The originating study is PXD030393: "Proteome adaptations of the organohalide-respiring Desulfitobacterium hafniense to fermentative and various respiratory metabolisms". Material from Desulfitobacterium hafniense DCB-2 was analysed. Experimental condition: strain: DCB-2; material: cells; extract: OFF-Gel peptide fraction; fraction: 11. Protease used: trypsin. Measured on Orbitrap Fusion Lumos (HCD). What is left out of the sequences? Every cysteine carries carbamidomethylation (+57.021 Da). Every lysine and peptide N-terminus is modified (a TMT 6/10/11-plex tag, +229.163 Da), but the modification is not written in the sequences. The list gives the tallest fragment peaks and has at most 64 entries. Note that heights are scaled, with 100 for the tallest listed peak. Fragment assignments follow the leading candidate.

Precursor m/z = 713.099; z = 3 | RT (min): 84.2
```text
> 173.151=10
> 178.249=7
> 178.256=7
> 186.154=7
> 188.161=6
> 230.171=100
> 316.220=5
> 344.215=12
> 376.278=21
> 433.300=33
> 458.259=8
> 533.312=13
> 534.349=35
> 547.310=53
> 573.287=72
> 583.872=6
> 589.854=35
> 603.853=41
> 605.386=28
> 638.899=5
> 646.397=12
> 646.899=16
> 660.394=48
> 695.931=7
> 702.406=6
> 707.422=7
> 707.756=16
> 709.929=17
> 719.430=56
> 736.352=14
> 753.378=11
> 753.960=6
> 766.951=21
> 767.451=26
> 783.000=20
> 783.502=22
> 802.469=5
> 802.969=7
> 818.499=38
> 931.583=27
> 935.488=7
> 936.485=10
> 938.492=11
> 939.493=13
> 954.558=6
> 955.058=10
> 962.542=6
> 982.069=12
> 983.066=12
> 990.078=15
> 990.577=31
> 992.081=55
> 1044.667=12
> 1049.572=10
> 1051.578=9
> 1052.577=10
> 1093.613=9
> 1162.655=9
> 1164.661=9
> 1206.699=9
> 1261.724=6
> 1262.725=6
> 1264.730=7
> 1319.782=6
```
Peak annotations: 376.28 y1 | 433.30 y2 | 534.35 y3 | 605.39 y4 | 719.43 y5 | 818.50 y6 | 931.58 y7 | 1044.67 y8 | 783.00 y10^2+ | 344.22 b1 | 458.26 b2 | 573.29 b3 | 736.35 b4 | 1093.61 b5 | 547.31 b5^2+ | 1206.70 b6 | 603.85 b6^2+ | 1319.78 b7 | 660.39 b7^2+ | 709.93 b8^2+ | 766.95 b9^2+ | 802.47 b10^2+ | 702.41 y5-NH3 | 316.22 a1 | 707.42 precursor-NH3^3+ | 230.17 cleaved tag | 707.76 precursor-NH3^3+ isotope | 767.45 b9^2+ isotope | 783.50 y10^2+ isotope | 802.97 b10^2+ isotope
ID: NNDYKILVNATGK
Confidence: secure
PTMs: only the fixed ones
Calculated mass: 2136.2511 Da
Backbone bonds with an ion: 12 of 12
Precursor neutral mass: 2136.275 Da
Stretches of unproven order: none